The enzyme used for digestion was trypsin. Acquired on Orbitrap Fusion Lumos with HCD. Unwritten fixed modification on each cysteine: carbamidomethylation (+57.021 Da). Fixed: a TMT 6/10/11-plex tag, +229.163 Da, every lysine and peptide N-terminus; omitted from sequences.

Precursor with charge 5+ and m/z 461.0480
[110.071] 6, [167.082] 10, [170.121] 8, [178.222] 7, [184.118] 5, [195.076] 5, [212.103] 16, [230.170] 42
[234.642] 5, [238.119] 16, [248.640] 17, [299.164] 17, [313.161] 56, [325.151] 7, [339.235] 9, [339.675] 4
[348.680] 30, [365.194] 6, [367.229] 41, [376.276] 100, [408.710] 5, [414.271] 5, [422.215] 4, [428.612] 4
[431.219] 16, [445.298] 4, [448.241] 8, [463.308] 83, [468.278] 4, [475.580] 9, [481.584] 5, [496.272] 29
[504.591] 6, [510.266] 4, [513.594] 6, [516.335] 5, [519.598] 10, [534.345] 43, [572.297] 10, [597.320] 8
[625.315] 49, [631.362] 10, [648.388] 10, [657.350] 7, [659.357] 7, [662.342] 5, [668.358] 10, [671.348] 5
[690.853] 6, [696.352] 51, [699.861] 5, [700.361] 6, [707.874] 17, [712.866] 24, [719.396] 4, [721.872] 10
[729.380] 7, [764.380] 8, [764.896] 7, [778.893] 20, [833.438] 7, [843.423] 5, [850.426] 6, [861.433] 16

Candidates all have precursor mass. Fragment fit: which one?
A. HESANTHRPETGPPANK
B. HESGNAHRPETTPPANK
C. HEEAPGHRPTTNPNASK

Option C, HEEAPGHRPTTNPNASK.

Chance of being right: 99%
Assignments: 110.071 (immonium H); 184.118 (b1++); 212.103 (NP internal); 230.170 (whole tag); 248.640 (b2++); 313.161 (b3++); 339.235 (a1); 339.675 (b4-H2O++); 348.680 (b4++); 367.229 (b1); 376.276 (y1); 445.298 (y2-H2O); 448.241 (PGHR internal); 463.308 (y2); 468.278 (a2); 481.584 (b11+++); 496.272 (b2); 516.335 (y3-H2O); 519.598 (b12+++); 534.345 (y3); 572.297 (b8++); 597.320 (a3); 625.315 (b3); 631.362 (y4-NH3); 648.388 (y4); 662.342 (b10-H2O++); 668.358 (a4); 671.348 (b10++); 696.352 (b4); 712.866 (b11-H2O++); 721.872 (b11++); 778.893 (b12++); 850.426 (b6)